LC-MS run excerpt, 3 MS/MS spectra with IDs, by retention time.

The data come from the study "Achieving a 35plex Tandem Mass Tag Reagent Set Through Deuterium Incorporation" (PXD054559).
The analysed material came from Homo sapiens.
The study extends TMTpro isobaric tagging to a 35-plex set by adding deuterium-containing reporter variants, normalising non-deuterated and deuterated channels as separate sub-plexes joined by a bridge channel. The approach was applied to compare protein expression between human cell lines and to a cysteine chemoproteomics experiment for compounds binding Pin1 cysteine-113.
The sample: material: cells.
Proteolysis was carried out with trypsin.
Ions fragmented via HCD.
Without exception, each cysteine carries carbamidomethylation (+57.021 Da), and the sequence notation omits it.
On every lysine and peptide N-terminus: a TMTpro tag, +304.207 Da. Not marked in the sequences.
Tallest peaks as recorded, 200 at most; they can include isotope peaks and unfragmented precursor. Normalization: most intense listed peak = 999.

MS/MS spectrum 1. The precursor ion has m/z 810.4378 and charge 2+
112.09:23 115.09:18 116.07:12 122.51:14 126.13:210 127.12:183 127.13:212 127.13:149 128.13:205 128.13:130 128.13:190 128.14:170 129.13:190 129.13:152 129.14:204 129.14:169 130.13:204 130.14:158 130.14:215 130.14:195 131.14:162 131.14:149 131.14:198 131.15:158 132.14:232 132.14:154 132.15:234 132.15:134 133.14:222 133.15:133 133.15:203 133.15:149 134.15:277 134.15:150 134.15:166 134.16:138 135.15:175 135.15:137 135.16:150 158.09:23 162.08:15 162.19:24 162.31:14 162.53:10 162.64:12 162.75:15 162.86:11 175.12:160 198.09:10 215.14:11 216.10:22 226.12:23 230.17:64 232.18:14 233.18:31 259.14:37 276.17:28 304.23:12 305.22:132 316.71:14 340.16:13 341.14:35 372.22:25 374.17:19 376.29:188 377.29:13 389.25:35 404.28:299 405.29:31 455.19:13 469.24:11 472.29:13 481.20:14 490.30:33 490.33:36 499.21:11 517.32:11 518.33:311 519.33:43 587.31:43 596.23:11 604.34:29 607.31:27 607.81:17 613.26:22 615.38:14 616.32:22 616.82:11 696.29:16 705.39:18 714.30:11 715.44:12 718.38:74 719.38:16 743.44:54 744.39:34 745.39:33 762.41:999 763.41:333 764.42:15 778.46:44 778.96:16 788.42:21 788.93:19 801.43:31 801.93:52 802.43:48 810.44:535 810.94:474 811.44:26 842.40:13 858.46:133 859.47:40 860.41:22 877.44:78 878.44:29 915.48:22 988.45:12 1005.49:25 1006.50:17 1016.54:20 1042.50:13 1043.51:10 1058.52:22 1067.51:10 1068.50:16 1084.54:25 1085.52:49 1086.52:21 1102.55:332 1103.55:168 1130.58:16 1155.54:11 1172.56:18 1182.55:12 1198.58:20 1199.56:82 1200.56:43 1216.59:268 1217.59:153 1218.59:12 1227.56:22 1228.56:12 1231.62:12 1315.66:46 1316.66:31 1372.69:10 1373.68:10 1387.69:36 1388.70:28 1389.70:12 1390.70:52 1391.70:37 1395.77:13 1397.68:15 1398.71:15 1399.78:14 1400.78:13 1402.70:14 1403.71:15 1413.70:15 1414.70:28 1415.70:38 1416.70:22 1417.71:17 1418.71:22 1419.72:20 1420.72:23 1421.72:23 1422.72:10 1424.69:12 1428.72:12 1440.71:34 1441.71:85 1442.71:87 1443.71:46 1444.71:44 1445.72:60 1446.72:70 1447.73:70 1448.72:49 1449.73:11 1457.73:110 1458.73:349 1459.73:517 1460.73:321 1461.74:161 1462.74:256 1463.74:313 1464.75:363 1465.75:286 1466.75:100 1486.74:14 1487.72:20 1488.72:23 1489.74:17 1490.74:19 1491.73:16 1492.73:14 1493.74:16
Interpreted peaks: 112.09 immonium R-NH3 | 126.13 reporter ion | 127.12 reporter ion | 127.13 reporter ion | 127.13 reporter ion | 128.13 reporter ion | 128.13 reporter ion | 128.13 reporter ion | 128.14 reporter ion | 129.13 reporter ion | 129.13 reporter ion | 129.14 reporter ion | 129.14 reporter ion | 130.13 reporter ion | 130.14 reporter ion | 130.14 reporter ion | 130.14 reporter ion | 131.14 reporter ion | 131.14 reporter ion | 131.14 reporter ion | 131.15 reporter ion | 132.14 reporter ion | 132.14 reporter ion | 132.15 reporter ion | 132.15 reporter ion | 133.14 reporter ion | 133.15 reporter ion | 133.15 reporter ion | 133.15 reporter ion | 134.15 reporter ion | 134.15 reporter ion | 134.15 reporter ion | 134.16 reporter ion | 135.15 reporter ion | 135.15 reporter ion | 135.16 reporter ion | 158.09 y1-NH3 | 175.12 y1 | 198.09 int TN-H2O | 215.14 int TL | 216.10 int TN | 226.12 int PQ | 259.14 y2-NH3 | 276.17 y2 | 305.22 tag ion | 340.16 int NPQ | 341.14 int PQD | 372.22 y3-NH3 | 374.17 int GTNT | 376.29 a1 | 377.29 a1 isotope | 389.25 y3 | 404.28 b1 | 405.29 b1 isotope | 455.19 int NPQD | 472.29 y4-H2O | 490.30 y4 | 490.33 a2 | 499.21 int PQDGT | 518.33 b2 | 519.33 b2 isotope | 587.31 y5-NH3 | 604.34 y5 | 613.26 int PQDGTN | 615.38 b3 | 705.39 y6 | 715.44 a4 | 743.44 b4 | 762.41 y7 | 763.41 y7 isotope | 764.42 y7 2nd isotope | 801.43 parent-H2O++ | 801.93 parent-NH3++ | 802.43 parent-NH3++ isotope | 810.44 parent++ | 810.94 parent++ isotope | 811.44 parent++ 2nd isotope | 858.46 b5 | 859.47 b5 isotope | 860.41 y8-NH3 | 877.44 y8 | 878.44 y8 isotope | 915.48 b6 | 1005.49 y9 | 1006.50 y9 isotope | 1016.54 b7 | 1084.54 y10-H2O | 1085.52 y10-NH3 | 1086.52 y10-NH3 isotope | 1102.55 y10 | 1103.55 y10 isotope | 1130.58 b8 | 1198.58 y11-H2O | 1199.56 y11-NH3 | 1200.56 y11-NH3 isotope | 1216.59 y11 | 1217.59 y11 isotope | 1218.59 y11 2nd isotope | 1231.62 b9 | 1428.72 b11-NH3
Putative peptide: VNPQDGTNTLTR
Reliability: confident, 99%
Alternatives: nothing close

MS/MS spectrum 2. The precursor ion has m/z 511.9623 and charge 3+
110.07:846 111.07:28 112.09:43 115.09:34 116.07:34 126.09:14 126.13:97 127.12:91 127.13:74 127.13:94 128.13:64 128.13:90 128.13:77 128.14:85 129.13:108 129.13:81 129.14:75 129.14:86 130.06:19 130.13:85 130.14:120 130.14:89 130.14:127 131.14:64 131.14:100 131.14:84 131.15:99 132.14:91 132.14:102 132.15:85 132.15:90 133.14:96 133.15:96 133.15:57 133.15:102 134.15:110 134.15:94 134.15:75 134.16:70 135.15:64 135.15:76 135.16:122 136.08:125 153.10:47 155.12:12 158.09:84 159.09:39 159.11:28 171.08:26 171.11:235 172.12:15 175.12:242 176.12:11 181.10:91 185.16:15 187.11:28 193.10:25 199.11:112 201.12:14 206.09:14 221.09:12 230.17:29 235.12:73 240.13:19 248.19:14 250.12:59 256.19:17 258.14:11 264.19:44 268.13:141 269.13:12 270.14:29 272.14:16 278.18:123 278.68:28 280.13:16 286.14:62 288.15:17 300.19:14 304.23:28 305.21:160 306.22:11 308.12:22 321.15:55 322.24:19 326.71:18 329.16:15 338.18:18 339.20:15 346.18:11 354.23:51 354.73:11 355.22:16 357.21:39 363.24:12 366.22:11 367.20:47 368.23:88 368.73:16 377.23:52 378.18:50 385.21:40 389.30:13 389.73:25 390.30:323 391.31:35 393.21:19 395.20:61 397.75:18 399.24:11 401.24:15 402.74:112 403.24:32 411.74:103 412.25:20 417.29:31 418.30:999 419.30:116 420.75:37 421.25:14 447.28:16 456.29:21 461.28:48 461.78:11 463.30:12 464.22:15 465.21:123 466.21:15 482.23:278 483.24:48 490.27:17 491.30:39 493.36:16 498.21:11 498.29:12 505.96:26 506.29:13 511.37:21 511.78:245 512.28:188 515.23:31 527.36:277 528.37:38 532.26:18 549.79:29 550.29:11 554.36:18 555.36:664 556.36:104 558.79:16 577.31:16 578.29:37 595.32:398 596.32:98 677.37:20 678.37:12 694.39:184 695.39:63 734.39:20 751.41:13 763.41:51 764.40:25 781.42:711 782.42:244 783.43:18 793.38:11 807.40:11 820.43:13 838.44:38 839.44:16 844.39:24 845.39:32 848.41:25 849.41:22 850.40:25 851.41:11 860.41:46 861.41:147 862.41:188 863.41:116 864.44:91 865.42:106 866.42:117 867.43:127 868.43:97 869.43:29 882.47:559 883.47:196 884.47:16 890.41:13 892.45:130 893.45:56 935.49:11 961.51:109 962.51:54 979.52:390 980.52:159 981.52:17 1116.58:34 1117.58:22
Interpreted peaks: 110.07 immonium H | 111.07 immonium H isotope | 112.09 immonium R-NH3 | 126.13 reporter ion | 127.12 reporter ion | 127.13 reporter ion | 127.13 reporter ion | 128.13 reporter ion | 128.13 reporter ion | 128.13 reporter ion | 128.14 reporter ion | 129.13 reporter ion | 129.13 reporter ion | 129.14 reporter ion | 129.14 reporter ion | 130.13 reporter ion | 130.14 reporter ion | 130.14 reporter ion | 130.14 reporter ion | 131.14 reporter ion | 131.14 reporter ion | 131.14 reporter ion | 131.15 reporter ion | 132.14 reporter ion | 132.14 reporter ion | 132.15 reporter ion | 132.15 reporter ion | 133.14 reporter ion | 133.15 reporter ion | 133.15 reporter ion | 133.15 reporter ion | 134.15 reporter ion | 134.15 reporter ion | 134.15 reporter ion | 134.16 reporter ion | 135.15 reporter ion | 135.15 reporter ion | 135.16 reporter ion | 136.08 immonium Y | 158.09 y1-NH3 | 159.11 int SV-CO | 171.11 int PT-CO | 172.12 int PT-CO isotope | 175.12 y1 | 176.12 y1 isotope | 181.10 int PT-H2O | 187.11 int SV | 193.10 int GY-CO | 199.11 int PT | 201.12 int IS | 221.09 int GY | 235.12 int HP | 240.13 int ISG-H2O | 258.14 int ISG | 268.13 int PTS-H2O | 269.13 int PTS-H2O isotope | 270.14 int TSV-H2O | 278.18 b2++ | 278.68 b2++ isotope | 286.14 int PTS | 288.15 int TSV | 300.19 int SVI | 305.21 tag ion | 306.22 tag ion isotope | 308.12 int SGY | 321.15 y2-NH3 | 326.71 b3++ | 338.18 y2 | 357.21 int VISG | 368.23 b4-H2O++ | 368.73 b4-H2O++ isotope | 377.23 b4++ | 378.18 y3-NH3 | 385.21 int PTSV | 390.30 a1 | 391.31 a1 isotope | 395.20 y3 | 401.24 int TSVI | 411.74 b5-H2O++ | 412.25 b5-H2O++ isotope | 418.30 b1 | 419.30 b1 isotope | 420.75 b5++ | 421.25 b5++ isotope | 461.28 b6-H2O++ | 461.78 b6-H2O++ isotope | 464.22 y4-H2O | 465.21 y4-NH3 | 466.21 y4-NH3 isotope | 482.23 y4 | 483.24 y4 isotope | 490.27 y9++ | 498.29 int PTSVI | 505.96 parent-H2O+++ | 506.29 parent-H2O+++ isotope | 527.36 a2 | 528.37 a2 isotope | 549.79 y10-H2O++ | 550.29 y10-H2O++ isotope | 555.36 b2 | 556.36 b2 isotope | 558.79 y10++ | 577.31 y5-H2O | 578.29 y5-NH3 | 595.32 y5 | 596.32 y5 isotope | 694.39 y6 | 695.39 y6 isotope | 763.41 y7-H2O | 764.40 y7-NH3 | 781.42 y7 | 782.42 y7 isotope | 783.43 y7 2nd isotope | 882.47 y8 | 883.47 y8 isotope | 884.47 y8 2nd isotope | 961.51 y9-H2O | 962.51 y9-H2O isotope | 979.52 y9 | 980.52 y9 isotope | 981.52 y9 2nd isotope | 1116.58 y10 | 1117.58 y10 isotope
Putative peptide: IHPTSVISGYR
Reliability: confident, 99%
Alternatives: nothing close

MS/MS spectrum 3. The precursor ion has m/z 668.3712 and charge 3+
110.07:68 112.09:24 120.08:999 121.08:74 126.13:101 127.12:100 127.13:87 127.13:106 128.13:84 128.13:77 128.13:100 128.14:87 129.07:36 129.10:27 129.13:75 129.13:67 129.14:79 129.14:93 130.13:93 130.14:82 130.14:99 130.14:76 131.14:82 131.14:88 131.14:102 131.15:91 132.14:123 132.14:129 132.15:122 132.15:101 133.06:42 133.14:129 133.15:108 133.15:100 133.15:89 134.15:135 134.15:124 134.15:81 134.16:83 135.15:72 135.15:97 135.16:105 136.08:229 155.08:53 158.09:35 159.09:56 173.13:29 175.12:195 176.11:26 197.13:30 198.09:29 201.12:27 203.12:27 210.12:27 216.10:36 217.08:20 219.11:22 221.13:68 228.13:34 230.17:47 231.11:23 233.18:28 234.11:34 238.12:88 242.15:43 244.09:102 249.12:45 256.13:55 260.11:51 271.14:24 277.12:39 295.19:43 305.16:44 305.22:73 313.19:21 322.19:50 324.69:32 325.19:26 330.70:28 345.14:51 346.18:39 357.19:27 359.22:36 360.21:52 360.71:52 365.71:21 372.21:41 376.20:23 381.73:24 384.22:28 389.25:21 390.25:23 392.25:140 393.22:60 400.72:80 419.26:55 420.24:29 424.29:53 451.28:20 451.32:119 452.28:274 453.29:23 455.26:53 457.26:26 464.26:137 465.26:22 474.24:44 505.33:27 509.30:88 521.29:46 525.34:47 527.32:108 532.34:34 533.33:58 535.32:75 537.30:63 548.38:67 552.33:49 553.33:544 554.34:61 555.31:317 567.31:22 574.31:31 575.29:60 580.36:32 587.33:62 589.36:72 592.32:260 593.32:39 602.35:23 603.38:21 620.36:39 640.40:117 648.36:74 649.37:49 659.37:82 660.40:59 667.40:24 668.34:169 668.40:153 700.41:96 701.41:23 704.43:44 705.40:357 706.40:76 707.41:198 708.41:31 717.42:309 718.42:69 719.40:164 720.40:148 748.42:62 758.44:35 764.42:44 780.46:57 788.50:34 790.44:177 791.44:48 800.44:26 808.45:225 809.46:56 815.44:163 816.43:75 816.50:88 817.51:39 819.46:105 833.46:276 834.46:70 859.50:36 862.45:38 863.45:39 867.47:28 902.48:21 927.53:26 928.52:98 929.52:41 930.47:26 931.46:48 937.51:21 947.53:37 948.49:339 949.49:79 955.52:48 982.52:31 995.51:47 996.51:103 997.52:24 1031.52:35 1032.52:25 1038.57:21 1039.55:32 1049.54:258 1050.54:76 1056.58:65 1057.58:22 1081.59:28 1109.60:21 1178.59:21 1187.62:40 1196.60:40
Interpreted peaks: 112.09 immonium R-NH3 | 126.13 reporter ion | 127.12 reporter ion | 127.13 reporter ion | 127.13 reporter ion | 128.13 reporter ion | 128.13 reporter ion | 128.13 reporter ion | 128.14 reporter ion | 129.13 reporter ion | 129.13 reporter ion | 129.14 reporter ion | 129.14 reporter ion | 130.13 reporter ion | 130.14 reporter ion | 130.14 reporter ion | 130.14 reporter ion | 131.14 reporter ion | 131.14 reporter ion | 131.14 reporter ion | 131.15 reporter ion | 132.14 reporter ion | 132.14 reporter ion | 132.15 reporter ion | 132.15 reporter ion | 133.14 reporter ion | 133.15 reporter ion | 133.15 reporter ion | 133.15 reporter ion | 134.15 reporter ion | 134.15 reporter ion | 134.15 reporter ion | 134.16 reporter ion | 135.15 reporter ion | 135.15 reporter ion | 135.16 reporter ion | 158.09 y1-NH3 | 175.12 y1 | 305.22 tag ion | 346.18 y3 | 419.26 b1 | 474.24 y4 | 532.34 b2 | 587.33 y5 | 589.36 b3 | 660.40 b4 | 700.41 y6 | 701.41 y6 isotope | 717.42 b5 | 718.42 b5 isotope | 788.50 a6 | 815.44 y7 | 816.50 b6 | 928.52 y8 | 929.52 y8 isotope | 947.53 b7 | 1038.57 y9-H2O | 1039.55 y9-NH3 | 1056.58 y9 | 1057.58 y9 isotope | 1187.62 y10
Putative peptide: NIGAGVMQIDIIQGNR
Reliability: confident, 99%
Alternatives: nothing close